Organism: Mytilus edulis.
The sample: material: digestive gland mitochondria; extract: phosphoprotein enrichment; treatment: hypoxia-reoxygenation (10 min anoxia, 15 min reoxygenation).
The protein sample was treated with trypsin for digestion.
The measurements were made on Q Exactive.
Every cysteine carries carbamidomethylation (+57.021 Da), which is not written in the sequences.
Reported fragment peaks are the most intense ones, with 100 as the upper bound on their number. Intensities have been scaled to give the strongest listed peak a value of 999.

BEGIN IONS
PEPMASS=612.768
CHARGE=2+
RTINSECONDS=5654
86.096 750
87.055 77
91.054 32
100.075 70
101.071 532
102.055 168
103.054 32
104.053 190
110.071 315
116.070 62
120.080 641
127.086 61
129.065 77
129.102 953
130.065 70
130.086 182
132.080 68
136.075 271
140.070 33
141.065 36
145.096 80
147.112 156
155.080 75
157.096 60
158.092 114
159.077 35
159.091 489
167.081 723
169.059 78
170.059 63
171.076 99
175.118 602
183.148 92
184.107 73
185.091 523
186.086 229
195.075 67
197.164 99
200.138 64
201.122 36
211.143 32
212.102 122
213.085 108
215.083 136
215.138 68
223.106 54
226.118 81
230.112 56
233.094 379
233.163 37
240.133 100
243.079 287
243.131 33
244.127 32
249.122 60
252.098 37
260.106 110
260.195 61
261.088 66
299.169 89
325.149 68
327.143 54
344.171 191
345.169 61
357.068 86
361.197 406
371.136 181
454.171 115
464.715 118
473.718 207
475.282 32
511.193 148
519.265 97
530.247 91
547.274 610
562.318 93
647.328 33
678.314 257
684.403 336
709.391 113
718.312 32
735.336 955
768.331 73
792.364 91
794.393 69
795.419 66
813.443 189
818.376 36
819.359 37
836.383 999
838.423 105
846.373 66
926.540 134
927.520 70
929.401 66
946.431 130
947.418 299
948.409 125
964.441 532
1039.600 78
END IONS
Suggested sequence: EMQTGMWWR (prob. 99%)
Chemical formula: C54H77N15O14S2 | Share of listed intensity explained: 46% | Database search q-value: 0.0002 | Source protein: SLC25A23S (MEDL_18831, A0A8S3RCR9) | Residues: 185-193 | Protein's organism: Mytilus edulis | Neutral mass: 1223.521 Da
Peaks accounted for: immonium Q 101.071, a1 102.055, immonium M 104.053, TG-H2O internal 141.065, y1-NH3 158.092, TG internal 159.077, immonium W 159.091, y1 175.118, QT-H2O internal 212.102, QT internal 230.112, a2 233.094, b2-H2O 243.079, MQ internal 260.106, b2 261.088, y2-NH3 344.171, y2 361.197, b3-H2O 371.136, y7-H2O(2+) 473.718, y3-NH3 530.247, y3 547.274, y4 678.314, y5-NH3 718.312, y5 735.336, y6-H2O 818.376, y6-NH3 819.359, y6 836.383, y7-H2O 946.431, y7-NH3 947.418, y7 964.441